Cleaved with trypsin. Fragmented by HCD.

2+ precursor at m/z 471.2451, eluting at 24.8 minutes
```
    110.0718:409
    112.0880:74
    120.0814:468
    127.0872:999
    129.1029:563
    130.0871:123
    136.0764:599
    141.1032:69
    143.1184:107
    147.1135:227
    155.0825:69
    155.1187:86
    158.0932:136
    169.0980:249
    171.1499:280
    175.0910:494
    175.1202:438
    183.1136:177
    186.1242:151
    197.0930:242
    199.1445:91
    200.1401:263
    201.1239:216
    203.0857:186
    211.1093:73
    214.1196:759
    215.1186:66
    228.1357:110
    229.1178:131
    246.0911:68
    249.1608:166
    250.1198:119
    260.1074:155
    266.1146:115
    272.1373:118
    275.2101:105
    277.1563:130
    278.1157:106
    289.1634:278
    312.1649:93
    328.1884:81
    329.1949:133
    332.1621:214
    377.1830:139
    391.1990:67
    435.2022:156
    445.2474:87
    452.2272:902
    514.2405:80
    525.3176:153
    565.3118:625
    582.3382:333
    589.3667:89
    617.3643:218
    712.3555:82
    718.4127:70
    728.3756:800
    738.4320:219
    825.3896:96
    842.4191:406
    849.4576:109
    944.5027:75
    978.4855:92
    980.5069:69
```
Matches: {"VNYLYGGR": 0.99}
PTMs: none
Formula: C43H64N12O12
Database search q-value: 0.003
Residues the ladder does not order: none
Assigned peaks:
175.1202	y1+
289.1634	y3+
452.2272	y4+
565.3118	y5+
728.3756	y6+
842.4191	y7+
214.1196	b2+
377.1830	b3+
158.0932	y1-NH3+
272.1373	y3-NH3+
435.2022	y4-NH3+
825.3896	y7-NH3+
197.0930	b2-NH3+
186.1242	a2+
249.1608	internal YL-CO
250.1198	internal NY-CO
277.1563	internal YL
278.1157	internal NY
391.1990	internal NYL
112.0880	Imm-R-NH3
136.0764	Imm-Y